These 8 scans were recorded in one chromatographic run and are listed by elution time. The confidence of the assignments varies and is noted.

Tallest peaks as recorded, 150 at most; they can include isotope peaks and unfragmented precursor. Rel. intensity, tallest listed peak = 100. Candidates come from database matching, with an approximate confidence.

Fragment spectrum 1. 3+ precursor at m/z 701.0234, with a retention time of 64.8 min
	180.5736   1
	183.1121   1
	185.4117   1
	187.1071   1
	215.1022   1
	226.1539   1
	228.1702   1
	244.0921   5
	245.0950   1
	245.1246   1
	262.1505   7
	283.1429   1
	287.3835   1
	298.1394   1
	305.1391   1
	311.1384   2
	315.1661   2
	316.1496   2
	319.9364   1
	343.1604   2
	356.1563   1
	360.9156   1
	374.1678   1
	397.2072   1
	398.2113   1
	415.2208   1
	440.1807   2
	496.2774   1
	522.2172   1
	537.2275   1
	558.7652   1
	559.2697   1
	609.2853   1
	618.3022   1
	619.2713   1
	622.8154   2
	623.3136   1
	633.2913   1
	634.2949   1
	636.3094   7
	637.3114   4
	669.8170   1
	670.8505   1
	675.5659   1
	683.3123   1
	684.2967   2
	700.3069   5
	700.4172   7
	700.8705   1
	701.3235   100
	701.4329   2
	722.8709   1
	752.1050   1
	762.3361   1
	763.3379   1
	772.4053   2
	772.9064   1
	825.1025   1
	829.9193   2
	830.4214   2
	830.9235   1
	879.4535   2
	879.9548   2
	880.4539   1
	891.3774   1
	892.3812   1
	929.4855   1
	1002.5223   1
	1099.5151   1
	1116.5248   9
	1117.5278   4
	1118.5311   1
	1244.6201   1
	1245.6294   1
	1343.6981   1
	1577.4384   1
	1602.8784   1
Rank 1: AGDVVDVTVKPKEEGGETNR selected as M+1
Confidence: 99%
Mods: none | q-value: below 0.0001 | Protein match: Trigger factor (tig, Q8KB57) | Position in protein: 207-226 | Measured neutral mass: 2100.048 Da (M+1 peak)
Identified fragments: 1116.5248 y10 | 244.0921 b3 | 1117.5278 y10 13C | 879.9548 y16 2+ 13C | 879.4535 y16 2+ | 829.9193 y15 2+ | 343.1604 b4 | 830.4214 y15 2+ 13C | 315.1661 a4 | 622.8154 y11 2+ | 316.1496 int. DVT | 772.4053 y14 2+ | 722.8709 y13 2+ | 298.1394 int. DVT-H2O | 633.2913 y6 | 891.3774 y8 | 1244.6201 y11 | 830.9235 y15 2+ 13C2 | 1245.6294 y11 13C | 558.7652 y10 2+ | 415.2208 int. VDVT | 762.3361 y7 | 623.3136 y11 2+ 13C | 880.4539 y16 2+ 13C2 | 1343.6981 y12 | 1118.5311 y10 13C2 | 634.2949 y6 13C | 772.9064 y14 2+ 13C | 892.3812 y8 13C | 763.3379 y7 13C | 559.2697 y10 2+ 13C | 245.0950 b3 13C

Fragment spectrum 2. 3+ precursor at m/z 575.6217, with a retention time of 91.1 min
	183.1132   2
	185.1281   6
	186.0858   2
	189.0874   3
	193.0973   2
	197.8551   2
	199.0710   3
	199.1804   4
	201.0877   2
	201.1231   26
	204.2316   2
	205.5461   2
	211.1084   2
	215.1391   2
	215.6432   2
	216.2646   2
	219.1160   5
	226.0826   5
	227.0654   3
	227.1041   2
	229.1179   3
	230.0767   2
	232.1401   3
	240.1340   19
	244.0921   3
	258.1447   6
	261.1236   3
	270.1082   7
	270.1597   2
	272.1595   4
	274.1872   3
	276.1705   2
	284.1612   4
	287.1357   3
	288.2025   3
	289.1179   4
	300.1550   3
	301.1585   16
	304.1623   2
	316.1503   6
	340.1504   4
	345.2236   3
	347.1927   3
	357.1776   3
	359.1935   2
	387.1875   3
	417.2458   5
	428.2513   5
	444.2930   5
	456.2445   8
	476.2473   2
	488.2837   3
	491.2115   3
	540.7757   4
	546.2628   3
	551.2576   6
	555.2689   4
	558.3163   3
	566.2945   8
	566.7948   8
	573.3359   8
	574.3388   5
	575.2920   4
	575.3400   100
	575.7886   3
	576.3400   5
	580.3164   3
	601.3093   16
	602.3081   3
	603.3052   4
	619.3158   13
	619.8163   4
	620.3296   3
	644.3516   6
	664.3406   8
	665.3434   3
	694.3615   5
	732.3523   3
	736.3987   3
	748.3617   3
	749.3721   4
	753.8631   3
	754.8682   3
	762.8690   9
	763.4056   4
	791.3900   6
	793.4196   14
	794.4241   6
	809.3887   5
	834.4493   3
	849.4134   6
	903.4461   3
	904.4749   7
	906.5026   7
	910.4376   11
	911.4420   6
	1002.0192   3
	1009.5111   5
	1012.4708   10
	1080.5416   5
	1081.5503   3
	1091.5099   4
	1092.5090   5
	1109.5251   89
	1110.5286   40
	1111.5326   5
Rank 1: SIASEKPYTEW[+15.9949]IER
Confidence: 75%
Not ruled out: something unlisted 25%
Measured neutral mass: 1723.843 Da
Identified fragments: 1109.5251 y8 | 1110.5286 y8 13C | 201.1231 b2 | 240.1340 int. EK-H2O | 601.3093 y4-H2O | 301.1585 y4-H2O 2+ | 619.3158 y4 | 1012.4708 y7 | 762.8690 y12 2+ | 849.4134 y6 | 185.1281 int. IA | 258.1447 int. EK | 1111.5326 y8 13C2 | 1092.5090 y8-NH3 | 417.2458 y3 | 555.2689 y8 2+ | 1091.5099 y8-H2O | 272.1595 b3 | 491.2115 int. PYTE | 748.3617 y5 | 753.8631 y12-H2O 2+ | 300.1550 b6-NH3 2+ | 261.1236 int. PY | 602.3081 y4-H2O 13C | 546.2628 y8-H2O 2+ | 287.1357 y2-NH3 | 359.1935 b4 | 304.1623 y2 | 183.1132 b2-H2O

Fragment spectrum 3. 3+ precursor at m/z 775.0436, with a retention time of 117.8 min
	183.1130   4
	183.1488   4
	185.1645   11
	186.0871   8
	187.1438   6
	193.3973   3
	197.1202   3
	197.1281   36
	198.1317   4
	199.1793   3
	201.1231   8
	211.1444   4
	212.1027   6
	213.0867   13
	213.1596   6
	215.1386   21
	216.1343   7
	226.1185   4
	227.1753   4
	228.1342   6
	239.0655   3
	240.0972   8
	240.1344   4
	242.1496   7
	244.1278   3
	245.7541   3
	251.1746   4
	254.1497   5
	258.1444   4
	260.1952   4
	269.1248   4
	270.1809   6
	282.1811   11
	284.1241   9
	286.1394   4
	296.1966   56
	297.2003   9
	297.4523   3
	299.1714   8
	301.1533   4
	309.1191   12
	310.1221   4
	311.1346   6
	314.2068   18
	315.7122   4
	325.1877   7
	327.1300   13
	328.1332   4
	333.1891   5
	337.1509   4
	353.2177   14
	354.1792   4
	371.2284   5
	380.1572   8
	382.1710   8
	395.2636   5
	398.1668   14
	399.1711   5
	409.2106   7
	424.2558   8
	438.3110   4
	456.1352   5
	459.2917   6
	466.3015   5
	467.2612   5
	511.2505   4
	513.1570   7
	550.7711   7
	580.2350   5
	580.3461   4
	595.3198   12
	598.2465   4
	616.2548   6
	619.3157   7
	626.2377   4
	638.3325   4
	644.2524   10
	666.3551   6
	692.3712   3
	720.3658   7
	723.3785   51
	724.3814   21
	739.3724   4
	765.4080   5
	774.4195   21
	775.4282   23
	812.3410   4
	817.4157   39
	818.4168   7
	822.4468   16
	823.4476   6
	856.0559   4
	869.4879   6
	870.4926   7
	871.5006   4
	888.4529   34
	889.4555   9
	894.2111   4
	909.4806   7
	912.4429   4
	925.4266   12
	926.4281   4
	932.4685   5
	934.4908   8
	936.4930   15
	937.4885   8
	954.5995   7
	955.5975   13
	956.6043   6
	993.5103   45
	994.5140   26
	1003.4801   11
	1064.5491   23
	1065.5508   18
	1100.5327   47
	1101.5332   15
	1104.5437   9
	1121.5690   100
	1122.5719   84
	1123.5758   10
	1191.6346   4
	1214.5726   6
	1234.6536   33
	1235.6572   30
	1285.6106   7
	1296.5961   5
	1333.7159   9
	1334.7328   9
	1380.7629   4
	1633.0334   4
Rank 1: EGGDN[+0.9840]GIPAIIANPDAPTSQAASR
Confidence: 95%
Mods: deamidation on N5 | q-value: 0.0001 | Protein match: Iron-sulfur cluster carrier protein (CT1785, Q8KBK2) | Position in protein: 333-356 | Measured neutral mass: 2322.109 Da
Identified fragments: 1100.5327 y11 | 817.4157 y8 | 888.4529 y9 | 1101.5332 y11 13C | 398.1668 int. ANPD | 327.1300 int. NPD | 925.4266 b10 | 1003.4801 y10 | 282.1811 int. IPA | 644.2524 b7 | 889.4555 y9 13C | 284.1241 int. PDA | 299.1714 int. IAN | 720.3658 y7 | 550.7711 y11 2+ | 409.2106 y8 2+ | 513.1570 b6-H2O | 1285.6106 y13 | 818.4168 y8 13C | 619.3157 y6 | 1214.5726 y12 | 616.2548 a7 | 333.1891 y3 | 466.3015 int. PAIIA | 456.1352 b5-H2O | 399.1711 int. ANPD 13C | 395.2636 int. IPAI | 626.2377 b7-H2O | 926.4281 b10 13C | 580.3461 int. PAIIAN | 328.1332 int. NPD 13C | 812.3410 b9 | 286.1394 int. N[+0.9840]GI | 301.1533 y6-H2O 2+

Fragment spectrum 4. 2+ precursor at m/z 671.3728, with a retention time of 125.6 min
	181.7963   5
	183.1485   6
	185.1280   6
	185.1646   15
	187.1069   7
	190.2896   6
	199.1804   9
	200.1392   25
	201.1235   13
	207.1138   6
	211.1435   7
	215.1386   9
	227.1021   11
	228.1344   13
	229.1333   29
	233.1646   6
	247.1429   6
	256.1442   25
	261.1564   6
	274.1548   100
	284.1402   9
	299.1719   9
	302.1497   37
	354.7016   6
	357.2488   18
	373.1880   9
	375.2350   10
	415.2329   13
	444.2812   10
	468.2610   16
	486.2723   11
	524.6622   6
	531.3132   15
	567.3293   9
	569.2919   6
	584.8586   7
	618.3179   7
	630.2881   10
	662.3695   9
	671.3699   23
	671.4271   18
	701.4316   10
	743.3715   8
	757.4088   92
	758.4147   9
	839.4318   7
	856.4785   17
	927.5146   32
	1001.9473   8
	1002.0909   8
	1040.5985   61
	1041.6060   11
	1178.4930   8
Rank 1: W[+15.9949]VLAVPESSPIK
Confidence: 75%
Not ruled out: something unlisted 25%
Measured neutral mass: 1340.731 Da
Identified fragments: 274.1548 a2 | 757.4088 y7 | 1040.5985 y10 | 302.1497 b2 | 927.5146 y9 | 671.3699 p 2+ | 357.2488 y3 | 856.4785 y8 | 468.2610 b4-H2O | 531.3132 y5 | 415.2329 b3 | 486.2723 b4 | 1041.6060 y10 13C | 227.1021 int. PE | 444.2812 y4 | 662.3695 p-H2O 2+ | 567.3293 b5-H2O | 284.1402 b2-H2O | 758.4147 y7 13C | 211.1435 int. PI | 183.1485 int. PI-CO | 185.1280 int. LA

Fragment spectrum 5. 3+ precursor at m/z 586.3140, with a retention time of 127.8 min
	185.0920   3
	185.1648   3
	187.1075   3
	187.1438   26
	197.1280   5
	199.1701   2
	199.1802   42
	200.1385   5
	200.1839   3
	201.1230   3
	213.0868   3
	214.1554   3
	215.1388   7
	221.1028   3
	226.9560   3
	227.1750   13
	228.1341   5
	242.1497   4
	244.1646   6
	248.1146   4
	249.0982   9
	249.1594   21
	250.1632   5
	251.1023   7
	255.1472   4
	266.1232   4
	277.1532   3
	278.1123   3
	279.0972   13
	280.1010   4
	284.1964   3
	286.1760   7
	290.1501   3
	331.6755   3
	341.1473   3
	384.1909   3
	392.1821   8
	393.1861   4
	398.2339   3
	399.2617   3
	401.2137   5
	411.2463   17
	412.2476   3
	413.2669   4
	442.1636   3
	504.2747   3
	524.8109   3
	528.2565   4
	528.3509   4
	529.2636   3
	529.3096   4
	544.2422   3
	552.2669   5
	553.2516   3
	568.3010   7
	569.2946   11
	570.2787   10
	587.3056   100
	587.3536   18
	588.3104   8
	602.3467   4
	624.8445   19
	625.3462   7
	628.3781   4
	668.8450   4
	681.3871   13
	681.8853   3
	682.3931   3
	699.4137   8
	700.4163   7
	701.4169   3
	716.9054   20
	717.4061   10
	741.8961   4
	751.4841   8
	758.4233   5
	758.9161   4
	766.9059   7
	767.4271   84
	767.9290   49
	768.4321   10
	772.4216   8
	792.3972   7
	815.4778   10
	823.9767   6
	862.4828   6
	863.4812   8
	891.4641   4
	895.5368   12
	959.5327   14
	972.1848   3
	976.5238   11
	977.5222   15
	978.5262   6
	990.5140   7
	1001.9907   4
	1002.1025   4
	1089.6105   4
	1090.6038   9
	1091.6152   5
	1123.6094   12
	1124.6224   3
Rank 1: LYDYLINYAVKPER
Confidence: 90%
Mods: none | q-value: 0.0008 | Protein match: Citrate lyase, subunit2 (CT1088, Q8KDG2) | Position in protein: 591-604 | Measured neutral mass: 1755.920 Da
Identified fragments: 249.1594 a2 | 976.5238 y8 | 392.1821 b3 | 699.4137 y6 | 700.4163 y6 13C | 862.4828 y7 | 250.1632 a2 13C | 401.2137 y3 | 529.3096 y4 | 1089.6105 y9 | 628.3781 y5 | 393.1861 b3 13C | 701.4169 y6 13C2 | 277.1532 b2 | 384.1909 y3-NH3

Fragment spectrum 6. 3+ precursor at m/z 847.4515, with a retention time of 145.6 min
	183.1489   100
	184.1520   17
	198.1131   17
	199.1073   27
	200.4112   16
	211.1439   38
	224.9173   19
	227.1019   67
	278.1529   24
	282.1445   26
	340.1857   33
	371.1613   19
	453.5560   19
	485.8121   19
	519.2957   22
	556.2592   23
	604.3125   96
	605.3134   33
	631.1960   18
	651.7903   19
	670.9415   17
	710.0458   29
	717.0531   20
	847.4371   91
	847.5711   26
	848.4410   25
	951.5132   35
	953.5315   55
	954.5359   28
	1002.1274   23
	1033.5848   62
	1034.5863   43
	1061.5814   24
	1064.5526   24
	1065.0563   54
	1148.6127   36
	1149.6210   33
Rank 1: TTPLPELSEQAQALSQ[+0.9840]KLPASAMK
Confidence: 40%
Not ruled out: TTPLPELSEQAQ[+0.9840]ALSQKLPASAMK 5%; TTPLPELSEQ[+0.9840]AQALSQKLPASAMK 5%; something unlisted 50%
Measured neutral mass: 2539.333 Da
Identified fragments, taking the likeliest candidate: 604.3125 y6 | 1065.0563 y20 2+ 13C | 951.5132 y18 2+ | 340.1857 int. LPE | 605.3134 y6 13C | 282.1445 b3-H2O | 1061.5814 y10 | 1064.5526 y20 2+ | 278.1529 y2 | 556.2592 int. PELSE

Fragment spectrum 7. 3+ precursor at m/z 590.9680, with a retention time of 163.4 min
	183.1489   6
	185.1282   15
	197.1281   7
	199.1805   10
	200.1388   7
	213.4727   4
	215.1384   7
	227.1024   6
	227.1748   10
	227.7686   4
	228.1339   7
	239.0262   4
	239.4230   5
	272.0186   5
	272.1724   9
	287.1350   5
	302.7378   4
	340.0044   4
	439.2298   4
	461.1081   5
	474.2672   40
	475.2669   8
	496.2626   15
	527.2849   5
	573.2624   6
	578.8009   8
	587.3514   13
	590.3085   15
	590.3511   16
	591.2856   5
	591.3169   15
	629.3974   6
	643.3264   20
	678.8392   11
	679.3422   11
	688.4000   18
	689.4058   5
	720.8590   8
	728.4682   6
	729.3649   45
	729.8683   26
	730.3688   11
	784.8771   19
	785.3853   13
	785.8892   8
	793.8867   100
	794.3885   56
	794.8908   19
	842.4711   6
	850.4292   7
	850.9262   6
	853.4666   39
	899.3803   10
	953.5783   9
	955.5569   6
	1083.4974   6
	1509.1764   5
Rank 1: ALETAEIFADTLGIER, carrying a sodium ion in place of a proton (+21.982 Da) at an undetermined site
Confidence: 90%
Protein match: Phosphohistidine phosphatase SixA (sixA, Q8KG77) | Position in protein: 59-74 | Measured neutral mass: 1769.882 Da
Identified fragments: 793.8867 y14 2+ | 794.3885 y14 2+ 13C | 729.3649 y13 2+ | 474.2672 y4 | 729.8683 y13 2+ 13C | 643.3264 y11 2+ | 794.8908 y14 2+ 13C2 | 784.8771 y14-H2O 2+ | 688.4000 y6 | 185.1282 b2 | 587.3514 y5 | 785.3853 y14-H2O 2+ 13C | 678.8392 y12 2+ | 730.3688 y13 2+ 13C2 | 679.3422 y12 2+ 13C | 785.8892 y14-H2O 2+ 13C2 | 720.8590 y13-NH3 2+ | 475.2669 y4 13C | 578.8009 y10 2+ | 850.4292 y15 2+ | 215.1384 int. TL | 197.1281 int. TL-H2O | 1083.4974 b10 | 850.9262 y15 2+ 13C | 689.4058 y6 13C | 287.1350 y2-NH3

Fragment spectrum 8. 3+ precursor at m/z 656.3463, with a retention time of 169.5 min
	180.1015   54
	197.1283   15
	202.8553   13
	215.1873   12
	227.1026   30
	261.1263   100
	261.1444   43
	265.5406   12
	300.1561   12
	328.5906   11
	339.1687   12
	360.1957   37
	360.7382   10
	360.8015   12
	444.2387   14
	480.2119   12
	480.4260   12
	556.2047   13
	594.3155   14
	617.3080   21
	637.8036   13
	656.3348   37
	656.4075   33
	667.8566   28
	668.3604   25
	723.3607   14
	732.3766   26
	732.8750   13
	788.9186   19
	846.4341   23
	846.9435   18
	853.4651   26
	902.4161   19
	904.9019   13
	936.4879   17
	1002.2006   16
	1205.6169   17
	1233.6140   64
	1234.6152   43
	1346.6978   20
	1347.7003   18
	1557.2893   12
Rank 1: LM[+15.9949]VPEALKPYTGFEIIE selected as M+1
Confidence: 65%
Not ruled out: something unlisted 35%
Measured neutral mass: 1966.017 Da (M+1 peak)
Identified fragments: 261.1263 b2 | 261.1444 y2 | 360.1957 b3 | 732.3766 b13 2+ | 853.4651 y15 2+ | 197.1283 b2-CH4SO | 732.8750 b13 2+ 13C

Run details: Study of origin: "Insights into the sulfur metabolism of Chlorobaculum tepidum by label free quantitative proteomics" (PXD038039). Taxon: Chlorobaculum tepidum TLS. The sample: material: whole cell lysate; time: 40 hours post incubation. Proteolysis was carried out with trypsin. Fragmentation used: HCD.